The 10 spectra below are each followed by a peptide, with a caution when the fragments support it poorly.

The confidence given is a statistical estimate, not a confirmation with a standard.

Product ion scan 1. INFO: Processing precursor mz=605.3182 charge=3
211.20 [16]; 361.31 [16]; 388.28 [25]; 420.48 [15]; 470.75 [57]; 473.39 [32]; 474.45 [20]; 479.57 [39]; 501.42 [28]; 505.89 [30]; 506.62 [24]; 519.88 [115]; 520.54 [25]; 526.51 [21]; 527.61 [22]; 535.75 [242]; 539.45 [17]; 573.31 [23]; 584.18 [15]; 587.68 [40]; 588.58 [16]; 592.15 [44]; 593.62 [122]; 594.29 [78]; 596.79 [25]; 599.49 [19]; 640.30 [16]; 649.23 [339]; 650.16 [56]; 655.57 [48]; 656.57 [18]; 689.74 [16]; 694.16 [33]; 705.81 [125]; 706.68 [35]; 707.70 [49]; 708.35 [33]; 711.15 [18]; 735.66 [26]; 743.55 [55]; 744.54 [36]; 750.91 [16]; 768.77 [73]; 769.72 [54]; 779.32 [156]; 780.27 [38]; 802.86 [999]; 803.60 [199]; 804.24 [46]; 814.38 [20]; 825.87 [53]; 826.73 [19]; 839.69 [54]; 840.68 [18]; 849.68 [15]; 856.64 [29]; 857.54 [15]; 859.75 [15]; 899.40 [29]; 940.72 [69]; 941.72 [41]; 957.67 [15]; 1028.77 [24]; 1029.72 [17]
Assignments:
  526.51 y(4)
  655.57 y(5)
  839.69 y(7)
  940.72 y(8)
  527.61 y(9)^2
  592.15 y(10)^2
  649.23 y(11)^2
  705.81 y(12)^2
  779.32 y(13)^2
  519.88 y(13)^3
  501.42 b(4)-NH3
  743.55 b(6)-H2O
  856.64 b(7)-H2O
  656.57 y(5) isotope
  840.68 y(7) isotope
  857.54 b(7)-H2O isotope
  941.72 y(8) isotope
Top candidate: QEFINELTALEEHLK (almost certain)
PTMs: none
Order not fixed by the main ion series: Q1-E2, A9-L10, E12-K15

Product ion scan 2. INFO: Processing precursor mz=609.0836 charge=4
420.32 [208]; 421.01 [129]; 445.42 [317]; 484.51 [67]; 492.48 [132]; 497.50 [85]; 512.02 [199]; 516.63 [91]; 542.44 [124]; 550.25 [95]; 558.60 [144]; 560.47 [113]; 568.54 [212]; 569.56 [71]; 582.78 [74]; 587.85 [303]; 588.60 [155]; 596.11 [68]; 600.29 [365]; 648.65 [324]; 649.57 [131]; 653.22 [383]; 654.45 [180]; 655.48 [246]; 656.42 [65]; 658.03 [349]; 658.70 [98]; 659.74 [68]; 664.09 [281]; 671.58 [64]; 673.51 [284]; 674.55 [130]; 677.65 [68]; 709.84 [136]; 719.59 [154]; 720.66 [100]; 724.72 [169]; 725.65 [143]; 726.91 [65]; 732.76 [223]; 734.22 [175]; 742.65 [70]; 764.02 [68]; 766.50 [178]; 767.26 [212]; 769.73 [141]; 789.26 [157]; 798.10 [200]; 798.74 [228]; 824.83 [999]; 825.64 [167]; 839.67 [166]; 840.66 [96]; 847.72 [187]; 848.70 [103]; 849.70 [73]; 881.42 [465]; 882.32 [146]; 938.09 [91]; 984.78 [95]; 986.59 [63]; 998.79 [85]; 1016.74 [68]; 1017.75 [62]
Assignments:
  445.42 y(4)
  558.60 y(5)
  671.58 y(6)
  742.65 y(7)
  839.67 y(8)
  484.51 y(9)^2
  653.22 y(12)^2
  709.84 y(13)^2
  767.26 y(14)^2
  824.83 y(15)^2
  881.42 y(16)^2
  587.85 y(16)^3
  560.47 b(5)
  673.51 b(6)
  1016.74 b(9)
  677.65 b(12)^2
  734.22 b(13)^2
  798.10 b(14)^2
  542.44 b(5)-H2O
  655.48 b(6)-H2O
  656.42 b(6)-H2O isotope
  674.55 b(6) isotope
  840.66 y(8) isotope
Top candidate: HTGYTLLDDISHLKPALLPSNK (almost certain)
PTMs: none
Order not fixed by the main ion series: H1-T5, S11-H12, P19-K22

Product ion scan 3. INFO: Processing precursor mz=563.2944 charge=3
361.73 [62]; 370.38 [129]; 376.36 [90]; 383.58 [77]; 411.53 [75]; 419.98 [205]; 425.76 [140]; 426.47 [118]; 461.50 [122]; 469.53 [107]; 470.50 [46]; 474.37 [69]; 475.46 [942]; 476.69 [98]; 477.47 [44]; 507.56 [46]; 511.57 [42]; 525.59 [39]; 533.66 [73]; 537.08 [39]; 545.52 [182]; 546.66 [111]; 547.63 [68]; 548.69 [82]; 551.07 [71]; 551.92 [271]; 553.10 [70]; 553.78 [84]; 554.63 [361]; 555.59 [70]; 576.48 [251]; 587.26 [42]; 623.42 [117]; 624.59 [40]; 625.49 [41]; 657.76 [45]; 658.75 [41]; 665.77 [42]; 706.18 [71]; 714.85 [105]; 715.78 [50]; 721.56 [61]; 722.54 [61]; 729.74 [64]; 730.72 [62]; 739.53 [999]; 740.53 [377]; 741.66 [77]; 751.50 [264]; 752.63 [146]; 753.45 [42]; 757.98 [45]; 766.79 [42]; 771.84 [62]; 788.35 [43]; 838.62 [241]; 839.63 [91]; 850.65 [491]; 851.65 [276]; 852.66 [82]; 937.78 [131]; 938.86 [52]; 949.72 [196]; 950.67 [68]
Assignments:
  461.50 y(4)
  576.48 y(5)
  739.53 y(6)
  370.38 y(6)^2
  838.62 y(7)
  419.98 y(7)^2
  937.78 y(8)
  469.53 y(8)^2
  623.42 b(5)
  751.50 b(6)
  850.65 b(7)
  425.76 b(7)^2
  949.72 b(8)
  475.46 b(8)^2
  714.85 b(12)^2
  721.56 y(6)-H2O
  722.54 y(6)-NH3
  624.59 b(5) isotope
  740.53 y(6) isotope
  752.63 b(6) isotope
  839.63 y(7) isotope
  851.65 b(7) isotope
  938.86 y(8) isotope
  950.67 b(8) isotope
Top candidate: YAQFIQVVYDSLNK (highly likely)
PTMs: none
Order not fixed by the main ion series: Y1-I5, S11-L12, N13-K14

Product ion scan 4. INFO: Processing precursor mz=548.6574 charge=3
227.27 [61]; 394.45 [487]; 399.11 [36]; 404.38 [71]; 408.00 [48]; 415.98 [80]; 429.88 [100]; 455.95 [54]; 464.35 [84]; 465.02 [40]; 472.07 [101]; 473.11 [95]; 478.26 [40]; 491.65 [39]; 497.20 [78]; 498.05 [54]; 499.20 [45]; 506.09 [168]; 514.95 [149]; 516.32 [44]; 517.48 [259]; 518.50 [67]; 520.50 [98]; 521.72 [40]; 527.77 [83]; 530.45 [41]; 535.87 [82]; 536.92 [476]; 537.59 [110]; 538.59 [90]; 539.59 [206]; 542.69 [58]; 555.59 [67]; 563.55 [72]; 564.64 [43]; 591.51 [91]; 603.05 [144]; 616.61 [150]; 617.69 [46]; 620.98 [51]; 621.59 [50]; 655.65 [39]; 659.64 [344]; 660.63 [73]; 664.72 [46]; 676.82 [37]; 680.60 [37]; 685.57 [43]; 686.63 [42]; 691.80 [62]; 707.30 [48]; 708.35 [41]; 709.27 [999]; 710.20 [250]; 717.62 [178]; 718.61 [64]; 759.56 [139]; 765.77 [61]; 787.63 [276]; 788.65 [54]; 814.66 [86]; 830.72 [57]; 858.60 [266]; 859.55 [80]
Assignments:
  404.38 y(4)
  517.48 y(5)
  616.61 y(6)
  717.62 y(7)
  830.72 y(8)
  415.98 y(8)^2
  685.57 b(6)
  814.66 b(7)
  464.35 b(8)^2
  514.95 b(9)^2
  620.98 b(11)^2
  664.72 b(12)^2
  506.09 b(9)-H2O^2 or y(14)^3
  518.50 y(5) isotope
  617.69 y(6) isotope
  718.61 y(7) isotope
Top candidate: QLKDTVELTVISIGK (almost certain)
PTMs: none
Order not fixed by the main ion series: Q1-V6, I13-K15

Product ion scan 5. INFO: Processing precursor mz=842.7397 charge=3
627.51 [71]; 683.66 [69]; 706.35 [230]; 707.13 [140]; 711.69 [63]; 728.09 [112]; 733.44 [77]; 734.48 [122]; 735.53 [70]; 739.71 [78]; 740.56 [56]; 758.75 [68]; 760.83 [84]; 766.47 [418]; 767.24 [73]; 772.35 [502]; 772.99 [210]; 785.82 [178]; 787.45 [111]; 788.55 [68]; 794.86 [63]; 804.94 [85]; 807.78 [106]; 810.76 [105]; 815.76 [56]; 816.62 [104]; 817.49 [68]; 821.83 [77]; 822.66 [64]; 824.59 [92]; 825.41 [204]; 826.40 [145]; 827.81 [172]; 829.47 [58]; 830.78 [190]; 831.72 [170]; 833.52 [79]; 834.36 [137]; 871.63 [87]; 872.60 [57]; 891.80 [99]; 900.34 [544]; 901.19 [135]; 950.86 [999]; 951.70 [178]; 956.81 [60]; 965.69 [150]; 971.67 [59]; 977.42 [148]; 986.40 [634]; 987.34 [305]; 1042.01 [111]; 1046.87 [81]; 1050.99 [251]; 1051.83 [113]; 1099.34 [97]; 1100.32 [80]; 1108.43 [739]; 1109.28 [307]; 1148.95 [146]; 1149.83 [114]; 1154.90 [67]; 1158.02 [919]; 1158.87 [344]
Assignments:
  734.48 y(6)
  728.09 y(13)^2
  900.34 y(16)^2
  950.86 y(17)^2
  986.40 y(18)^2
  1108.43 y(20)^2
  1158.02 y(21)^2
  825.41 b(8)-NH3
  772.35 b(15)^2 or y(21)^3
  735.53 y(6) isotope
Top candidate: LVVDEATNDDNSVVALHPETMEK (highly likely)
PTMs: none
Order not fixed by the main ion series: L1-V2, D4-E5, N8-D10, N11-H17, P18-K23

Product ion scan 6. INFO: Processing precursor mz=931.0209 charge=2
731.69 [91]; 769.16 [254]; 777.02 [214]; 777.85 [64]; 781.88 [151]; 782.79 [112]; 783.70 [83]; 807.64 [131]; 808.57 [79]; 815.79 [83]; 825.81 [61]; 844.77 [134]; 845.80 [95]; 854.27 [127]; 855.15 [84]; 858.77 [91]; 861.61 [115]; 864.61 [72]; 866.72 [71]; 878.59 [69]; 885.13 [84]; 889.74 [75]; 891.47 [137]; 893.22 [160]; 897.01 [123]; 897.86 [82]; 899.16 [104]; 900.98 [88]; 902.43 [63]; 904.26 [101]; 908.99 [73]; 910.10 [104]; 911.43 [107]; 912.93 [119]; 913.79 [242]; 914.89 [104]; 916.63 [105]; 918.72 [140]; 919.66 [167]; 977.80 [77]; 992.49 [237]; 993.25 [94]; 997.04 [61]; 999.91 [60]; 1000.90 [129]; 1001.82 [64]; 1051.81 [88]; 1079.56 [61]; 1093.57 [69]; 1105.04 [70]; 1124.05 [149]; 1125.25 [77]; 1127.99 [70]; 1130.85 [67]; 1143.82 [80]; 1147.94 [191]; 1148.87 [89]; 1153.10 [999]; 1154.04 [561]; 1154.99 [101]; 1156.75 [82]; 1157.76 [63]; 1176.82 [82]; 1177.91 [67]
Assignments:
  731.69 y(6)
  844.77 y(7)
  1000.90 y(9)
  1147.94 y(10)
  861.61 b(8)
  918.72 b(9)
  1001.82 y(9) isotope
  1148.87 y(10) isotope
Top candidate: AVLDDSIFGVLTIEQIK (highly likely)
PTMs: none
Order not fixed by the main ion series: A1-I7, T12-K17

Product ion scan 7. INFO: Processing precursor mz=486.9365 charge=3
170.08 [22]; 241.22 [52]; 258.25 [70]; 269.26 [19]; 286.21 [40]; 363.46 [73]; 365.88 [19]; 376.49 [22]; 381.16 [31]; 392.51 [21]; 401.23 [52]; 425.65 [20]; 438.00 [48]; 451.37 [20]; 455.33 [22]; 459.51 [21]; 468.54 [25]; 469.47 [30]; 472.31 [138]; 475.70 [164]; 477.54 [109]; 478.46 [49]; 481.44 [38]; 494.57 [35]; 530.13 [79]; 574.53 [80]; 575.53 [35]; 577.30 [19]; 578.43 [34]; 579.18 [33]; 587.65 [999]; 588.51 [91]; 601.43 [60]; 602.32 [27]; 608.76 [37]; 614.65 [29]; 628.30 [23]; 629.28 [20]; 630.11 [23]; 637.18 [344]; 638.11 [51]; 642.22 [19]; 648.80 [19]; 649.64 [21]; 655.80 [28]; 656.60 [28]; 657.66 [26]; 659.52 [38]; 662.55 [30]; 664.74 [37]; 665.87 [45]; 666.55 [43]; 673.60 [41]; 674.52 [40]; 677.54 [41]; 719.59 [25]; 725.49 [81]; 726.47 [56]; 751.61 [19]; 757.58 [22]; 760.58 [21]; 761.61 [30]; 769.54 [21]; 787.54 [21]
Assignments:
  574.53 y(5)
  760.58 y(7)
  587.65 y(11)^2
  637.18 y(12)^2
  286.21 b(2)
  401.23 b(3)
  472.31 b(4)
  575.53 y(5) isotope
Top candidate: WVDAINSVDAIKK (almost certain)
PTMs: none
Taxon: Selaginella moellendorffii
Order not fixed by the main ion series: I5-N6, S7-V8, D9-K13

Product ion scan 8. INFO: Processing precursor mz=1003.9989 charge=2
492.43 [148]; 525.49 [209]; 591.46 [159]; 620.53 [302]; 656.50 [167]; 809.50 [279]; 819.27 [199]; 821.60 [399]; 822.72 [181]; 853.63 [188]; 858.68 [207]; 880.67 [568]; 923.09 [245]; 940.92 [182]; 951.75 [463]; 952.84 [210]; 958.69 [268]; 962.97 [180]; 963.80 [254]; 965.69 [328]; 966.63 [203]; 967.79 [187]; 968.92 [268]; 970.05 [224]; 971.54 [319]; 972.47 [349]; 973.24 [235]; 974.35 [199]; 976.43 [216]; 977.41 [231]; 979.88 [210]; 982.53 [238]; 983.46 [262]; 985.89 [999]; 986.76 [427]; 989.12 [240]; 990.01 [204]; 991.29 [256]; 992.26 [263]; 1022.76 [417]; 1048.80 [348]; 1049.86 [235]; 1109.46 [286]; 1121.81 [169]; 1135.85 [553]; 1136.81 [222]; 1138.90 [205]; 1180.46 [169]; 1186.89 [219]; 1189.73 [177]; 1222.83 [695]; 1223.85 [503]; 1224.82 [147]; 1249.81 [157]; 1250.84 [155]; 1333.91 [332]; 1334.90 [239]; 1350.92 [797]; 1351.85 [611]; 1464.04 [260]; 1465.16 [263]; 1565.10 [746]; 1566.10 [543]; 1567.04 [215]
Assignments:
  492.43 y(4)
  809.50 y(7)
  880.67 y(8)
  951.75 y(9)
  1022.76 y(10)
  1121.81 y(11)
  1249.81 y(12)
  819.27 y(16)^2
  985.89 b(10)
  858.68 a(9)
  952.84 y(9) isotope
  986.76 b(10) isotope
  1250.84 y(12) isotope
Top candidate: LTGVTGNDQVAAAM(+15.99)GIYGPR (more likely than not); alternatively EQAITIQSSGGLTESDIEK selected as M+1 (less likely)
More than one peptide fits the precursor and some of the fragments.

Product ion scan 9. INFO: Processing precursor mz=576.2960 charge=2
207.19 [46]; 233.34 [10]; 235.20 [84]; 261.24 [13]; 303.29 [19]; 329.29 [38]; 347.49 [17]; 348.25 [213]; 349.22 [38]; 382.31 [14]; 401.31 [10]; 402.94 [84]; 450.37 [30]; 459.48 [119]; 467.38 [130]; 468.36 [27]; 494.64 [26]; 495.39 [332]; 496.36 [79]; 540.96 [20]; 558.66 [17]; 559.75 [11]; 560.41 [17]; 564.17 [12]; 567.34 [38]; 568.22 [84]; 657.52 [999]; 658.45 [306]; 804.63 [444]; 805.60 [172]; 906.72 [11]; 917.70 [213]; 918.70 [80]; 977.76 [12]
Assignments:
  657.52 y(6)
  329.29 y(6)^2
  804.63 y(7)
  402.94 y(7)^2
  917.70 y(8)
  459.48 y(8)^2
  235.20 b(2)
  348.25 b(3)
  495.39 b(4)
  450.37 y(8)-H2O^2
  207.19 a(2)
  467.38 a(4)
  567.34 prec-H2O^2
  568.22 prec-NH3^2
  496.36 b(4) isotope
  658.45 y(6) isotope
  805.60 y(7) isotope
  918.70 y(8) isotope
Top candidate: AYLFPENAAR (almost certain)
PTMs: none
Order not fixed by the main ion series: A1-Y2, P5-R10

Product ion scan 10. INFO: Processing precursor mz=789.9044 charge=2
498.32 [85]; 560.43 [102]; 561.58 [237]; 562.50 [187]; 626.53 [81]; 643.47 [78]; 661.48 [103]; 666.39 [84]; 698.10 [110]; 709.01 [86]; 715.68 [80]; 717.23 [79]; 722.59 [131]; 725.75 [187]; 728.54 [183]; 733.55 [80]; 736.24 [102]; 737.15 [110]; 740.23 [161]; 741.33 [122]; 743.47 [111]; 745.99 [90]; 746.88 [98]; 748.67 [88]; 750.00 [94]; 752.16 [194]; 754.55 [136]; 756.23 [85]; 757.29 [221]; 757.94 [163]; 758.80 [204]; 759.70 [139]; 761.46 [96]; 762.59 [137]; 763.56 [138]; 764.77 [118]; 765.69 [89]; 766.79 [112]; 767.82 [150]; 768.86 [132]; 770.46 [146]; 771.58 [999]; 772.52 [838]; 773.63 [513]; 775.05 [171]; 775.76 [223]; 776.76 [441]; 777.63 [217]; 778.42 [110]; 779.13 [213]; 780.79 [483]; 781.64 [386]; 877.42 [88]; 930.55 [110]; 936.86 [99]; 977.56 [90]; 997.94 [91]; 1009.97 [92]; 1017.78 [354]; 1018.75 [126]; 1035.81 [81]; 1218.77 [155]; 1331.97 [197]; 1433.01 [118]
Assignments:
  562.50 y(5)
  728.54 b(6)
  1017.78 b(9)
  1218.77 b(11)
  1433.01 b(13)
  717.23 b(13)^2
  780.79 prec-H2O^2
  1018.75 b(9) isotope
Top candidate: RLEESLSSDSNLTK (highly likely)
PTMs: none
Order not fixed by the main ion series: R1-L6, S7-D9, S10-N11, L12-T13

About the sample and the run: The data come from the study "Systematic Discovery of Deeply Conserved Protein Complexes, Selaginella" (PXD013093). The sample comes from Selaginella moellendorffii. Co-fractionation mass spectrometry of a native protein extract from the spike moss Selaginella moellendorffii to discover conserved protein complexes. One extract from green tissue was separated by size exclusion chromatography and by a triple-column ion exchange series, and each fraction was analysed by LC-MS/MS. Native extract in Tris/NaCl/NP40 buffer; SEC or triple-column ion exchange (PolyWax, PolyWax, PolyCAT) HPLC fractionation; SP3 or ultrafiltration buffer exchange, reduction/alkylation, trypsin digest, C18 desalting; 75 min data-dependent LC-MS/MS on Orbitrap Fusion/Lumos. Peptides were produced with trypsin as the protease. Recorded on Orbitrap Fusion Lumos. Fragment m/z values are accurate only to about 0.5.